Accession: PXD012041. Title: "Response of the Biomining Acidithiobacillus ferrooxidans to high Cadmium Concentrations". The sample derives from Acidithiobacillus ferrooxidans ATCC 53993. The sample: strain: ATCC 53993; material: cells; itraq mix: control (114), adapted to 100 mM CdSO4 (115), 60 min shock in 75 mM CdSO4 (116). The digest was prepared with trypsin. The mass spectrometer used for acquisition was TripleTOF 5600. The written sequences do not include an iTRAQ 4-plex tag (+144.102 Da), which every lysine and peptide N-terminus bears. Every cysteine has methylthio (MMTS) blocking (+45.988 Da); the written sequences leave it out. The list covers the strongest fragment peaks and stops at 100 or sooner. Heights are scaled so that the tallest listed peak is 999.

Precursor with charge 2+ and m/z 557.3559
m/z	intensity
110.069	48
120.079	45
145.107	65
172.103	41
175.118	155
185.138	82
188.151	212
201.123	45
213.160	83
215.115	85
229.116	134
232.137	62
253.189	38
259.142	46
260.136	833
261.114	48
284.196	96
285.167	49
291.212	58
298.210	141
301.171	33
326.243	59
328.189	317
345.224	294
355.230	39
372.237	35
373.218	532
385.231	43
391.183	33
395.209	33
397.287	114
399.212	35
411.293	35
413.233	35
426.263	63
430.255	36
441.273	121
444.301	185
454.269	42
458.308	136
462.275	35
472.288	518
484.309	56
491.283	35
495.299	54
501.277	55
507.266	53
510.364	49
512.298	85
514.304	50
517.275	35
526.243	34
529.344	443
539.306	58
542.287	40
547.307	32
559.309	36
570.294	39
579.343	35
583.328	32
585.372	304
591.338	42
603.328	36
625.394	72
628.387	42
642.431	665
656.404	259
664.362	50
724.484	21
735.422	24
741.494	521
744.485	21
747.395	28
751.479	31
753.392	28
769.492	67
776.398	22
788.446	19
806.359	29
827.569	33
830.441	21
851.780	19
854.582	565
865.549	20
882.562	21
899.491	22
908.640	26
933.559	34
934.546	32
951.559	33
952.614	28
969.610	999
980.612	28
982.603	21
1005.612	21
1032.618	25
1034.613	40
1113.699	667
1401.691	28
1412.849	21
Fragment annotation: y1 (175.12); int. LV (213.16); y2-NH3 (215.12); y2 (232.14); b1 (260.14); int. VLA (284.20); int. LAI (298.21); int. LVL (326.24); y3 (345.22); int. AIIG (355.23); b2 (373.22); int. LAII (411.29); y4 (458.31); b3 (472.29); y5 (529.34); b4 (585.37); y6-NH3 (625.39); y6 (642.43); b5 (656.40); y7 (741.49); b6-H2O (751.48); b6 (769.49); y8 (854.58)
Proposed sequence: DLVLAIIGR
Assignment confidence: 0.99
Calculated monoisotopic mass: 1112.7039 Da | Intensity explained: 53% | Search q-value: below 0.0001